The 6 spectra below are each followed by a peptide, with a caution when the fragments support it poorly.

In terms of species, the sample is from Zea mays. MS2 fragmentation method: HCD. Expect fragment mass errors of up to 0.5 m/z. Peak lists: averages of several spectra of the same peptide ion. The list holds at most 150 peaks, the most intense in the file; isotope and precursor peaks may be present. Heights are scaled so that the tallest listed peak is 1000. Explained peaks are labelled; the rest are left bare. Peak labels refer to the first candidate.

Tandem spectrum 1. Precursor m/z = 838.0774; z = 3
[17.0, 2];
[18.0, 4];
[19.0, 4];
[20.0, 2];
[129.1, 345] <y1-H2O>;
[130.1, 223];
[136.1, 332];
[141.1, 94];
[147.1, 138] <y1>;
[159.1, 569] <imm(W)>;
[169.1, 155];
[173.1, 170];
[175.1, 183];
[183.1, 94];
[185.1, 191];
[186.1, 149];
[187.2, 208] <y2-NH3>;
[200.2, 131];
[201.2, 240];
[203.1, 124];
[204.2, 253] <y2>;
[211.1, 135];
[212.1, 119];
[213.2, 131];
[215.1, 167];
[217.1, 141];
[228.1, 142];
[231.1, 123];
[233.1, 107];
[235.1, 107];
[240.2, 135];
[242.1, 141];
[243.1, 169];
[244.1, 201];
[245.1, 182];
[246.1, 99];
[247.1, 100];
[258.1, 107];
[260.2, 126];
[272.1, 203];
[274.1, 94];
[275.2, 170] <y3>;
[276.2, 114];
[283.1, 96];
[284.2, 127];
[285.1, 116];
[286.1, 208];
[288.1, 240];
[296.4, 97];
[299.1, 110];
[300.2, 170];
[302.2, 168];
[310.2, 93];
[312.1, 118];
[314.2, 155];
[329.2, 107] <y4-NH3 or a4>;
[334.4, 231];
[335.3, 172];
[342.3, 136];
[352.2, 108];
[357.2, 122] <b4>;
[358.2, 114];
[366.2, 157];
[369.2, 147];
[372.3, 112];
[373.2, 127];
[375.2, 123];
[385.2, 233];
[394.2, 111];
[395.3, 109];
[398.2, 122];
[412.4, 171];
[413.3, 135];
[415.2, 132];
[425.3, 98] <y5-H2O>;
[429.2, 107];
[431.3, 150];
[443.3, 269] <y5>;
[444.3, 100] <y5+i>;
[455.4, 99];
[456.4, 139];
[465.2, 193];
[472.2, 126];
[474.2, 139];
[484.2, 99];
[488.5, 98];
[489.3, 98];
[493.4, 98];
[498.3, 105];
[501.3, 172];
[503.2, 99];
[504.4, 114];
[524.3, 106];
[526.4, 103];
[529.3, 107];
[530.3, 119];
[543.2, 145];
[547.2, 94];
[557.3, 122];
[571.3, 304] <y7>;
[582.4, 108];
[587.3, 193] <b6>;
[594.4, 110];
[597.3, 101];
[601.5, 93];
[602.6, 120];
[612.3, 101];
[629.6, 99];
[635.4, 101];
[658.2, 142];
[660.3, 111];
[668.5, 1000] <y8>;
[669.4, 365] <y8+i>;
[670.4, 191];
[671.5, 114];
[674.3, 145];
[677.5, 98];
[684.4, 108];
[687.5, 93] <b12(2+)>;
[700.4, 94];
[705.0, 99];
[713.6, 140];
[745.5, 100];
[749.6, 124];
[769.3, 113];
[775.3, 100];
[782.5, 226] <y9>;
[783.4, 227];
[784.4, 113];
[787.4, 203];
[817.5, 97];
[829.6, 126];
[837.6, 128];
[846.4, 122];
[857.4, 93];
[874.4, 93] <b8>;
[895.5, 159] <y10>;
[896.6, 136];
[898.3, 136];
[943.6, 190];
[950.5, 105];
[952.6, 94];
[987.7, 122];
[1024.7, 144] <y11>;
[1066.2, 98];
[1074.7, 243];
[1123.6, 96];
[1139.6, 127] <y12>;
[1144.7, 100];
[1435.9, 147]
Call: LGDAMVTWIEAWDELNPAGPAAGK
Match confidence: high
Chemical formula: C113H170N28O35S

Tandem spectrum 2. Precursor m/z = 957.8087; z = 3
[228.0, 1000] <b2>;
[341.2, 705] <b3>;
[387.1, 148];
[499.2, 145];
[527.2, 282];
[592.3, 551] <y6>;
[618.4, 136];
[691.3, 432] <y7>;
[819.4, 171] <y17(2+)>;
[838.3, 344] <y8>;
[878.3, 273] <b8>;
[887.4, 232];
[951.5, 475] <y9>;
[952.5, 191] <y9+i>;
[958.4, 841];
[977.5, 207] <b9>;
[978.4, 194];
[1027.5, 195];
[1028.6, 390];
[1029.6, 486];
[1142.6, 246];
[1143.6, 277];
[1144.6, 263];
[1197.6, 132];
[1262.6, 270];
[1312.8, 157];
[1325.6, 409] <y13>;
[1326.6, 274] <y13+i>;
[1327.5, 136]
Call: NILYTDSAVAGEAAGIGM[Oxidation]GLLM[Oxidation]VGTASEK
Match confidence: fairly high
Chemical formula: C122H203N31O44S2

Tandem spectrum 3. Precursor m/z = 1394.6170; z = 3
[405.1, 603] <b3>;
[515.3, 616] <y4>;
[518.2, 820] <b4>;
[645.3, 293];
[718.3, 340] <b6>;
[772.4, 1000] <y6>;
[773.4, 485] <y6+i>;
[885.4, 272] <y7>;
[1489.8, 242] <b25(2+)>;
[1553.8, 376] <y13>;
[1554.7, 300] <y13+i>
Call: M[Oxidation]QELLSTGETEEFFTSYDEVFESFDDM[Oxidation]GLQENLLR
Match confidence: low

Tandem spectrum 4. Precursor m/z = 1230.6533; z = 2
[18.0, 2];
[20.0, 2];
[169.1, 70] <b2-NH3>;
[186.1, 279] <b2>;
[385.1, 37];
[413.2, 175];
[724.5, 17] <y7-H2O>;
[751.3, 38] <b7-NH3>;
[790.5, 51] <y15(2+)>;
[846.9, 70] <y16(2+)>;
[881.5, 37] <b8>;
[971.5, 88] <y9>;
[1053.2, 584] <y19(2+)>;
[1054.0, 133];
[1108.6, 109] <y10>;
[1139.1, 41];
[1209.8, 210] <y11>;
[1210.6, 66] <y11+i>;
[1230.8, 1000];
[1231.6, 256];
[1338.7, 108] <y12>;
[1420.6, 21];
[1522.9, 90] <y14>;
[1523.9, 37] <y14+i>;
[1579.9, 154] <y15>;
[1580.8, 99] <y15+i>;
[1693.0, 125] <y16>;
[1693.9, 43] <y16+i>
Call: NAGLPWELGLAETHQTLVANGLR
Match confidence: fairly high
Chemical formula: C109H174N32O33

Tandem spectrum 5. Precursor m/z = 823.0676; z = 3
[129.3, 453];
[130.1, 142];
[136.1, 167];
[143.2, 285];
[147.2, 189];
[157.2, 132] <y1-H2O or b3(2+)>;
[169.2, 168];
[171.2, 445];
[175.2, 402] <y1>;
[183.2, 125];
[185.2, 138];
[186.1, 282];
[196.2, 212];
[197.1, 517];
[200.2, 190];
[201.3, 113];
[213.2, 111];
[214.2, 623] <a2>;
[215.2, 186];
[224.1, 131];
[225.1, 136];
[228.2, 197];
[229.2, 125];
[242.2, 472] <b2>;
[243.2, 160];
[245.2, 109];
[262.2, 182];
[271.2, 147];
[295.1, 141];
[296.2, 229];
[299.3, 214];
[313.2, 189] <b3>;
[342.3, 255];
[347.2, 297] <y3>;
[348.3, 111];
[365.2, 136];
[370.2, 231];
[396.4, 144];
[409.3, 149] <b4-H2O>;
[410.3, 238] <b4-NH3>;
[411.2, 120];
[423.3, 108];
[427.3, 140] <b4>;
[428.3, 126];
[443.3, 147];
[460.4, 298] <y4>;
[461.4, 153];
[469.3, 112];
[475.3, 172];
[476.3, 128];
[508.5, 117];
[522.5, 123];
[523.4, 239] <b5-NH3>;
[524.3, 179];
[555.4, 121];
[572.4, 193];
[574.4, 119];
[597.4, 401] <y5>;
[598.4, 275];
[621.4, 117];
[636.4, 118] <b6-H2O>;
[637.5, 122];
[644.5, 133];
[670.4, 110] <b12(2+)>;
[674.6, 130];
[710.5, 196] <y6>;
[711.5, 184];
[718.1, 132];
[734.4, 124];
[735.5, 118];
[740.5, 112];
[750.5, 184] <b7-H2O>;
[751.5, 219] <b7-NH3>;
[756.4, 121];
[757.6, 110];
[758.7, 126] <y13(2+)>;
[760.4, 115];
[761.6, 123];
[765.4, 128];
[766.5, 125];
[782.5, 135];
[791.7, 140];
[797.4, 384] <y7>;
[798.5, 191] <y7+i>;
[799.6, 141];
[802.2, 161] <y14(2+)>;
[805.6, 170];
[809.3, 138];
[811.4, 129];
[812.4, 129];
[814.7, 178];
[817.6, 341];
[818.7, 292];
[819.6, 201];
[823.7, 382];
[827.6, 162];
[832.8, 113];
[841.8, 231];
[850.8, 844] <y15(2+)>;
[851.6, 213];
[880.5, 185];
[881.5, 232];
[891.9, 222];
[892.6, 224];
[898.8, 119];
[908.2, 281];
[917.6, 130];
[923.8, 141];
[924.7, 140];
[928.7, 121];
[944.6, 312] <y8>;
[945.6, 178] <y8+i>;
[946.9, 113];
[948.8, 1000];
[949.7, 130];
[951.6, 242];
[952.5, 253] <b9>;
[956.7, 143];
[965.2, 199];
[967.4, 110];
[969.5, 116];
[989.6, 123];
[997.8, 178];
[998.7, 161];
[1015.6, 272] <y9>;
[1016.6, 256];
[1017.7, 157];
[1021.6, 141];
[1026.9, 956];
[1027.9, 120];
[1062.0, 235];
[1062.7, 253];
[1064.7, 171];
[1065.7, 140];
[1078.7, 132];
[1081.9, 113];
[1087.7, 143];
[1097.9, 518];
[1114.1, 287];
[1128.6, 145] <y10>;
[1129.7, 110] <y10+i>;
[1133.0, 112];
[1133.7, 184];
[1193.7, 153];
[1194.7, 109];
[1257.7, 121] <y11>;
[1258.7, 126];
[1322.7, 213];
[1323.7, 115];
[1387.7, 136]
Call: QIANLNNPSEEELAM[Oxidation]SLHLGDR
Match confidence: high
Chemical formula: C102H167N31O38S

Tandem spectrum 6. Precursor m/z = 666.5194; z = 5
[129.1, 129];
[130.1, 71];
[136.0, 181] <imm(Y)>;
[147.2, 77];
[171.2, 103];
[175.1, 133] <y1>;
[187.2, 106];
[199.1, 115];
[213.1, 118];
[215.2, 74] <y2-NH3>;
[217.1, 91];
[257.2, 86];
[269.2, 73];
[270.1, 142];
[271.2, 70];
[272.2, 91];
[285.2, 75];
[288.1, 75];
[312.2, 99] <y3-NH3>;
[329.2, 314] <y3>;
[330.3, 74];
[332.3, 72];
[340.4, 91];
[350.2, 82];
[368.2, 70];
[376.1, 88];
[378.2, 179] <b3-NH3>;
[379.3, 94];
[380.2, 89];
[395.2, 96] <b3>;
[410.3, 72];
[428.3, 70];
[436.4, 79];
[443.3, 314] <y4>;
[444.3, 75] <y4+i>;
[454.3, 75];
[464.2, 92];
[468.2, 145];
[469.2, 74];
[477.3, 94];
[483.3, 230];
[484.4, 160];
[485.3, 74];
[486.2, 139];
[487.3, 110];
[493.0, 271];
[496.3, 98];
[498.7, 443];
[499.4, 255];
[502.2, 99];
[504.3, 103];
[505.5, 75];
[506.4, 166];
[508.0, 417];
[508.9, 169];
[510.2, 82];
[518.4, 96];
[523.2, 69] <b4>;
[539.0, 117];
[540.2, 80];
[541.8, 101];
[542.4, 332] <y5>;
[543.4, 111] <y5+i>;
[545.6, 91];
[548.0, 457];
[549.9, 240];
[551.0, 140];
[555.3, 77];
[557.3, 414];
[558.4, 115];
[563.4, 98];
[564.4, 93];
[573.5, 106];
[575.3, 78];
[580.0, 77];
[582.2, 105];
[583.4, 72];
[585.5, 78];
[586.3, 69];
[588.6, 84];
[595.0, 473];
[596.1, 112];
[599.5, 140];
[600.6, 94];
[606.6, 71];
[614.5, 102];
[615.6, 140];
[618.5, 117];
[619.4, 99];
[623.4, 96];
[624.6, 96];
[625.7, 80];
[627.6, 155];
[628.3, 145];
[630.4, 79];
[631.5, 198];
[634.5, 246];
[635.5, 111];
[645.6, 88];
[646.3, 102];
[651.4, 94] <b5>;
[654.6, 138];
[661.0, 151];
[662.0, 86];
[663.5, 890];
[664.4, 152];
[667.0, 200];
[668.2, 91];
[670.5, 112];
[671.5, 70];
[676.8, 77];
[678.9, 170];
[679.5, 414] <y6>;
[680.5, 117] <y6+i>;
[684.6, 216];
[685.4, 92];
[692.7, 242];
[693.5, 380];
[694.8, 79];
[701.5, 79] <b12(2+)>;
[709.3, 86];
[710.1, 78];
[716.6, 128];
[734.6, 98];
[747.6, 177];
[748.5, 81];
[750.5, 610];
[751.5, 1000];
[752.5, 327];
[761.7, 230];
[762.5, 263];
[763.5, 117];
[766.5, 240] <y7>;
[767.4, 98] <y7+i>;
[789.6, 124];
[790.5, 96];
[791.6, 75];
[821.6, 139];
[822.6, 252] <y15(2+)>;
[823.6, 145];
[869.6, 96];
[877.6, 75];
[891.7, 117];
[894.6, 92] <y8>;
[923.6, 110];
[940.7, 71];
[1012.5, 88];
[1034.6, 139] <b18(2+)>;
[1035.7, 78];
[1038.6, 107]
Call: QEHQQQPHGHGHHFLVVAYGM[Oxidation]QSHVNPGR
Match confidence: high
Chemical formula: C144H210N50O41S